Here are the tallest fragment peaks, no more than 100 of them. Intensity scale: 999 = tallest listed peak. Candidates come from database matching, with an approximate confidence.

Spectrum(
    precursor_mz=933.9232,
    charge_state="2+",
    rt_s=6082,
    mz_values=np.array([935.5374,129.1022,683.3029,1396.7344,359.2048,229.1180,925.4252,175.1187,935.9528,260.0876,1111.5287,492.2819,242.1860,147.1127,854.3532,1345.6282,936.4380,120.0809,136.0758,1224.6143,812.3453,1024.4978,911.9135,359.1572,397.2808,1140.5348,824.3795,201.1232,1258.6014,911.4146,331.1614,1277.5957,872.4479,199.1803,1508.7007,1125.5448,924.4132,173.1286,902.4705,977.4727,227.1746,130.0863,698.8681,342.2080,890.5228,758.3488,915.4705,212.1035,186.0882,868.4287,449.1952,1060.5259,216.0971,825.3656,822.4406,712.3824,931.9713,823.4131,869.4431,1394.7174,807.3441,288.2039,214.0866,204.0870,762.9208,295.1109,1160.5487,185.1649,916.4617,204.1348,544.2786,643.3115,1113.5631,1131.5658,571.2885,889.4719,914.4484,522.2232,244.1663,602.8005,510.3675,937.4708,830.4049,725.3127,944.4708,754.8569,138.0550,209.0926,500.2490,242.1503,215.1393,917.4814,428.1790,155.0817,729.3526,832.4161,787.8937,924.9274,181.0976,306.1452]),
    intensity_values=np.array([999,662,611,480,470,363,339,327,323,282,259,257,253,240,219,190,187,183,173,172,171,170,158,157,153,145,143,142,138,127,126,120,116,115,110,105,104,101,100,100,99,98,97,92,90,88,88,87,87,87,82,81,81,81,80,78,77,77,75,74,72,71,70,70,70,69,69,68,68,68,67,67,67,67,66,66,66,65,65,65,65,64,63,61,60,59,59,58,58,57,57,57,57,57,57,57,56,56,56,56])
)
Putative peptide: SGDVYSFSVLEPHGC(cam)GR
Estimated confidence: firm, 99%
Molecular formula: C80H119N23O27S | Monoisotopic mass: 1865.8366 Da | Bond coverage: 11 of 16 | Protein: tRNA (guanine-N(7)-)-methyltransferase non-catalytic subunit WDR4 (WDR4, P57081) | Protein positions: 123-139 | Organism: Homo sapiens | Precursor neutral mass: 1865.832 Da | Order not shown by the fragments: S1-D3, P12-H13, G14-G16
Assigned peaks: {"F immonium": 120.0809, "Y immonium": 136.0758, "y1": 175.1187, "b3": 260.0876, "a4": 331.1614, "b4": 359.1572, "y4": 449.1952, "b5": 522.2232, "y6": 683.3029, "y13++": 754.8569, "y7": 812.3453, "b9-H2O": 924.4132, "precursor-H2O++": 924.9274, "y8": 925.4252, "y9": 1024.4978, "y10": 1111.5287, "y11": 1258.6014, "y12": 1345.6282, "y13": 1508.7007}

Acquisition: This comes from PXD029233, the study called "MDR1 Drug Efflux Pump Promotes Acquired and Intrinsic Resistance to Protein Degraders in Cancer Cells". The sample was obtained from Homo sapiens. The protease used was trypsin. The data were collected using HCD fragmentation.